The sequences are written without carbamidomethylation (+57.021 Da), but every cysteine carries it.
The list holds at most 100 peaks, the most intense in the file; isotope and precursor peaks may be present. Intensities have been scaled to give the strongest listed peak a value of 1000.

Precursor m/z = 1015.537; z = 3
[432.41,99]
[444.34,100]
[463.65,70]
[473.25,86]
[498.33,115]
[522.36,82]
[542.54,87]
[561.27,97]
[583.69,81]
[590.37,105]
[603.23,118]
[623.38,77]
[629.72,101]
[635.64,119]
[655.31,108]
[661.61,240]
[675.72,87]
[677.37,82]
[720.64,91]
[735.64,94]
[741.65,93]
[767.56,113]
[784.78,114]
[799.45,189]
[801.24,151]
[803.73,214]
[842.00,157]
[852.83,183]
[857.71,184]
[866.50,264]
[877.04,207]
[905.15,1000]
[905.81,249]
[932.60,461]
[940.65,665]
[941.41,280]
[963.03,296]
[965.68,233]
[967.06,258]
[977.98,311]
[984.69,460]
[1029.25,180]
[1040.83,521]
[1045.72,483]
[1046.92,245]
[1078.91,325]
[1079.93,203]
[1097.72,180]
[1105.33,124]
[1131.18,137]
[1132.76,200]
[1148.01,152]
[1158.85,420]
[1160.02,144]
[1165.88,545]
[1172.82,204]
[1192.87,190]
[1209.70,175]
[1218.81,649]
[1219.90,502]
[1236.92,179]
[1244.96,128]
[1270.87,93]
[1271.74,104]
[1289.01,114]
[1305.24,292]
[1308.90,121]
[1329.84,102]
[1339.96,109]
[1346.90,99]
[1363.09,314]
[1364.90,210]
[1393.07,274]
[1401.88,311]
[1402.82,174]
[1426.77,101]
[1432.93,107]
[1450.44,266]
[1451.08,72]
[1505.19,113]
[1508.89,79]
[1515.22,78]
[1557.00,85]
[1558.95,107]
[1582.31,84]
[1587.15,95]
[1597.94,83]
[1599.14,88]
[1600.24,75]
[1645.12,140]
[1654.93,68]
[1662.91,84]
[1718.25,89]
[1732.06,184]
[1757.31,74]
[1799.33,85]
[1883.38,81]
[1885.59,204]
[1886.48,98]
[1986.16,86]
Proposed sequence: (+26.02)-TVLLSIQALLSAPNPDDPLANDVAEQWK
Estimated probability: 35%
Also possible: none
Precursor neutral mass: 3043.589 Da
Assignments: y16++ = 905.15 | y17++ = 940.65 | b12-H2O+ = 1218.81 | b11+ = 1165.88 | y19++ = 1040.83 | b12-H2O+ iso1 = 1219.90 | b10+ = 1078.91 | y5+ = 661.61 | b9+ = 965.68 | b10+ iso1 = 1079.93 | y21++ = 1132.76 | b23++ = 1192.87 | y14++ = 799.45 | b8+ = 852.83 | b12+ = 1236.92 | b6-H2O+ = 635.64 | y4+ = 590.37 | y3-NH3+ = 444.34 | y11+ = 1270.87 | y14+ = 1597.94 | b17-H2O+ = 1757.31

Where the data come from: The material is from Homo sapiens. Sample conditions: strain: MDA-MB-231; material: cells; extract: avidin pulldown of biotinylated proteins. Digestion: trypsin. The instrument in this experiment was LTQ Orbitrap Velos. The fragment scans are low resolution (about ±0.5 m/z).